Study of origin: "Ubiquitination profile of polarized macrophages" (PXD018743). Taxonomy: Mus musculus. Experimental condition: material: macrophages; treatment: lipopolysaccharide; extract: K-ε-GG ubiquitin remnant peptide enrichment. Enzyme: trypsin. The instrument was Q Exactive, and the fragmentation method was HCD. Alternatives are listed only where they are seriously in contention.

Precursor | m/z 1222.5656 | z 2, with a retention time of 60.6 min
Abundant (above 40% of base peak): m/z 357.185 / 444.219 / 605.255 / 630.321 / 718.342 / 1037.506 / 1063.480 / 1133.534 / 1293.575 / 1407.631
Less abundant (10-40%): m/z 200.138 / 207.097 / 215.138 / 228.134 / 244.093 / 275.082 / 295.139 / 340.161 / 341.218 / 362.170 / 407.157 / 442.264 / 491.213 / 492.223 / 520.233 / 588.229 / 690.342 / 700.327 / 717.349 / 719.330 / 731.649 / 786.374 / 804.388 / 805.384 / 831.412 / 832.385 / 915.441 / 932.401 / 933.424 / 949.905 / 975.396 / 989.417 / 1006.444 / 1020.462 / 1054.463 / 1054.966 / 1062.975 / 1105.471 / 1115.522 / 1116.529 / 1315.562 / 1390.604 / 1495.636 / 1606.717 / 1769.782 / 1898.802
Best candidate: NK[GG]SSVSSESLC[Carbamidomethyl]NPTYENILTS
Certainty: almost certain
Calculated monoisotopic mass: 2443.1173 Da | Error: -0.3 ppm | Matched intensity: 77% | Bonds covered: 13 of 20 | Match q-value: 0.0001 | Organism: Mus musculus | Residues the ladder does not order: N1-K2, S4-V5, P13-N17, T20-S21
Peak identities:
200.14,int NI-28
207.10,y2
215.14,int LT
228.13,int NI
244.09,int EN
275.08,int C[Carbamidomethyl]N
340.16,b2-17
341.22,int NIL
357.19,b2
362.17,int PTY
407.16,int YEN
442.26,int NILT
444.22,b3
491.21,int PTYE
605.26,int PTYEN
630.32,b5
700.33,b6-17
717.35,b6
718.34,int PTYENI
786.37,b7-18
804.39,b7
933.42,b8
1006.44,b17^2+
1020.46,b9
1037.51,y9
1054.46,b18-17^2+
1054.97,b18-17^2+ isotope
1062.98,b18^2+
1063.48,b18^2+ isotope
1115.52,b10-18
1116.53,b10-17
1133.53,b10
1293.58,b11
1390.60,b12-17
1407.63,b12